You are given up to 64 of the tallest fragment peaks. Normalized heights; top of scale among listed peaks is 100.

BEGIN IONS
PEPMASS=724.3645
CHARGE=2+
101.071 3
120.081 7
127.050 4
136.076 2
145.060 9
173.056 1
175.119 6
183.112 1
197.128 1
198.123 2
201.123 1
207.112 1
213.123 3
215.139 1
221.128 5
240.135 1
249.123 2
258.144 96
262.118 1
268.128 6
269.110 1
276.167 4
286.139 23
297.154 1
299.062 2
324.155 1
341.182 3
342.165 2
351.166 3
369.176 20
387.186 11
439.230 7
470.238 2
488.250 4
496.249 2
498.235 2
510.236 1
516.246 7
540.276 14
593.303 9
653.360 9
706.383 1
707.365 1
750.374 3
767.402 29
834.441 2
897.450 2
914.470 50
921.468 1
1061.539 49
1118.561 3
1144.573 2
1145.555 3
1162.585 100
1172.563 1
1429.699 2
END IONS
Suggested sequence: D(+57.02)LTFFNLTYTR 80%; (+57.02)-DLTFFNLTYTR 10%
The site of the modification is ambiguous.
Ions assigned for the first candidate: 175.119: y1 | 276.167: y2 | 439.230: y3 | 540.276: y4 | 653.360: y5 | 767.402: y6 | 914.470: y7 | 1061.539: y8 | 1162.585: y9 | 286.139: b2 | 387.186: b3 | 1172.563: b9 | 750.374: y6-17 | 897.450: y7-17 | 1144.573: y9-18 | 1145.555: y9-17 | 268.128: b2-18 | 369.176: b3-18 | 516.246: b4-18 | 145.060: a1 | 258.144: a2 | 197.128: internal-LT-18 | 215.139: internal-LT | 221.128: internal-TF-28 | 249.123: internal-TF | 262.118: internal-FN | 510.236: internal-TFFN | 120.081: F immonium | 136.076: Y immonium

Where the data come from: Sample organism: Flavobacterium johnsoniae. Recorded for this sample: strain: CJ1827 (streptomycin-resistant derivative of ATCC 17061); material: cell lysate; medium: Casitone Yeast Extract (CYE); extract: anti-GFP co-immunoprecipitation after DSSO cross-linking. The digesting enzyme was trypsin. The mass spectrometer was Q Exactive Plus. Fragment m/z values are singly charged equivalents where a charge could be assigned, and as recorded otherwise.